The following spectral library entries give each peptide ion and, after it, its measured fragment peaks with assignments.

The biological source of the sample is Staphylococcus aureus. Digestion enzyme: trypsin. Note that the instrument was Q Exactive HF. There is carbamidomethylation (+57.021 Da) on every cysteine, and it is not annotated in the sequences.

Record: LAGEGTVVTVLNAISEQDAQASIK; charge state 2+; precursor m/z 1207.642
173.129[8] (TV-CO internal)
185.129[14] (b2)
187.072[18] (GE internal)
201.124[13] (TV internal)
213.160[7] (VL internal)
240.134[18] (GTV-H2O internal)
242.150[10] (b3)
244.093[20] (QD internal)
254.150[9]
258.109[12] (EQ internal)
258.145[8] (GTV internal)
270.109[8]
282.181[11] (TVV-H2O internal)
296.197[10]
299.171[15] (LNA internal)
300.191[9] (TVV internal)
315.130[19] (QDA internal)
327.130[17] (SEQ-H2O internal)
341.182[8]
345.140[11] (SEQ internal)
347.229[23] (y3)
367.234[12]
369.177[12]
371.193[12] (b4)
380.156[9]
398.167[28]
416.178[7]
418.266[36] (y4)
425.240[8]
426.162[10]
426.198[15]
440.214[8]
440.250[9]
452.214[10]
460.167[8] (SEQD internal)
466.230[12]
469.240[8]
479.225[8]
481.277[10]
482.258[12]
487.252[7]
493.241[11]
497.236[46]
499.287[11]
511.251[37] (b6-H2O)
515.246[16]
525.268[10]
528.316[8] (y5-H2O)
529.261[12] (b6)
529.295[9] (y5-NH3)
531.205[10]
539.282[8]
546.325[25] (y5)
553.296[9]
565.298[23]
582.326[16]
583.310[9]
592.310[12]
596.304[16]
598.359[8]
600.336[15] (y6-NH3)
610.320[61] (b7-H2O)
614.313[10]
617.362[61] (y6)
626.318[8]
628.329[21] (b7)
659.266[8]
679.344[8]
681.397[7]
693.357[14]
697.349[10]
709.388[22] (b8-H2O)
711.368[11]
712.288[9]
727.397[11] (b8)
730.300[11]
732.390[32] (y7)
792.426[19]
796.422[8]
810.435[21] (b9-H2O)
828.445[9] (b9)
843.416[8] (y8-NH3)
860.448[27] (y8)
891.495[8]
909.503[12] (b10-H2O)
989.489[25] (y9)
1059.511[7]
1076.522[100] (y10)
1189.605[43] (y11)
1260.643[37] (y12)
1357.665[13] (y13-NH3)
1374.687[65] (y13)
1470.751[10] (y14-NH3)
1487.770[81] (y14)
1586.837[30] (y15)
1670.875[7] (y16-NH3)
1687.887[62] (y16)
1769.941[8] (y17-NH3)
1786.956[38] (y17)
1886.023[10] (y18)
Confidence: very high, 99%

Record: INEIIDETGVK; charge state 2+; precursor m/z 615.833
86.097[100] (immonium L/I)
87.056[4] (immonium N)
101.071[3]
102.055[11] (immonium E)
110.072[5]
120.081[6]
129.066[2]
129.102[27] (y1-H2O)
130.086[11] (y1-NH3)
136.076[9]
141.102[5]
143.118[4]
147.113[20] (y1)
155.118[2]
157.097[9] (GV internal)
157.134[2]
159.077[3] (TG internal)
171.113[2]
175.119[4]
183.113[16]
183.149[6]
185.056[3]
185.129[2]
187.071[6]
197.129[4]
199.072[4]
199.181[4] (II-CO internal)
200.139[6] (a2)
201.124[3] (ID-CO internal)
211.108[14] (b2-NH3)
215.139[7] (EI-CO internal)
216.098[8] (NE-CO internal)
217.083[2] (DE-CO internal)
226.082[8] (NE-H2O internal)
226.118[2]
226.155[3]
227.175[2] (II internal)
228.134[37] (b2)
229.119[7] (ID internal)
230.077[6]
234.145[3]
240.134[2]
242.150[2]
243.134[5] (EI internal)
244.093[30] (NE internal)
244.128[2]
244.166[14]
245.077[6] (DE internal)
246.181[7] (y2)
254.150[3]
257.161[2]
258.145[7] (y5-H2O^2)
260.197[2]
275.172[2]
286.140[3]
287.135[2]
294.145[3]
298.140[2]
303.203[15] (y3)
311.171[2]
312.155[10]
321.177[3]
328.114[3] (DET-H2O internal)
329.181[7] (a3)
339.167[5] (b3-H2O)
340.150[11] (b3-NH3)
341.183[3]
343.161[7]
346.124[3] (DET internal)
351.166[3]
357.177[32] (b3)
358.158[5] (IDE internal)
369.175[3]
378.199[9]
385.136[7]
403.146[7] (DETG internal)
404.250[20] (y4)
407.229[6]
425.239[13]
428.250[5]
453.235[2] (b4-NH3)
474.220[2]
491.282[4]
498.219[2]
502.214[4]
515.283[6] (y5-H2O)
516.230[4]
533.293[14] (y5)
592.330[4]
630.311[2] (y6-H2O)
648.320[24] (y6)
679.362[11]
761.404[34] (y7)
778.430[13]
874.489[12] (y8)
893.438[3]
948.536[3]
1003.531[7] (y9)
1021.529[3]
1117.576[4] (y10)
Confidence: very high, 99%

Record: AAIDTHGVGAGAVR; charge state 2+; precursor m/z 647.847
110.072[41] (immonium H)
115.087[12] (a2)
116.071[2]
136.087[4]
142.098[2]
143.082[14] (b2)
150.058[2]
157.134[5] (AI-CO internal)
158.093[4] (y1-NH3)
164.082[2]
167.093[3] (HG-CO internal)
171.113[4] (AV internal)
175.119[26] (y1)
185.128[4] (AI internal)
187.071[3]
193.108[2]
195.088[12] (HG internal)
199.108[3]
200.103[3] (AGA internal)
201.124[2] (ID-CO internal)
207.124[2]
211.119[4] (TH-CO internal)
211.144[3]
214.040[2]
217.082[6] (DT internal)
221.093[2]
222.087[2]
229.118[8] (ID internal)
235.119[5]
239.114[12] (TH internal)
244.093[6]
256.166[5] (b3)
257.125[3] (GAGA internal)
257.160[5] (y2-NH3)
258.109[3]
270.109[3]
274.187[2] (y2)
276.145[2]
287.135[4]
288.119[2]
294.157[3] (HGV internal)
296.136[4] (THG internal)
300.155[5] (AID internal)
311.135[2]
312.155[3] (IDT-H2O internal)
315.130[8]
318.120[2]
328.198[3] (y3-NH3)
330.166[4] (IDT internal)
336.130[2] (DTH-H2O internal)
341.145[3]
348.203[2]
354.141[3] (DTH internal)
356.193[3]
359.156[4]
368.157[3]
371.193[5] (b4)
383.192[5]
385.219[4] (y4-NH3)
386.167[3]
395.204[4] (THGV internal)
400.219[3]
402.246[7] (y4)
411.162[4] (DTHG internal)
412.230[31] (y9^2)
423.224[2]
436.230[4]
439.229[2]
453.750[2] (y10-H2O^2)
454.227[3] (b5-H2O)
462.754[8] (y10^2)
463.229[2]
471.257[2]
472.239[2] (b5)
473.282[5] (y5)
510.231[2]
511.265[3]
513.278[3] (y6-NH3)
520.268[6] (y11^2)
530.305[39] (y6)
550.273[2]
563.293[3]
576.810[4] (y12^2)
581.305[6] (a6)
591.288[3] (b6-H2O)
609.299[3] (b6)
612.329[2] (y13^2)
629.373[20] (y7)
638.841[2] (precursor-H2O^2)
666.319[5] (b7)
668.385[2]
669.368[4] (y8-NH3)
686.395[100] (y8)
765.388[2] (b8)
806.428[3] (y9-NH3)
823.454[32] (y9)
924.501[16] (y10)
1021.512[3] (b12)
1039.528[18] (y11)
1152.614[2] (y12)
Confidence: very high, 99%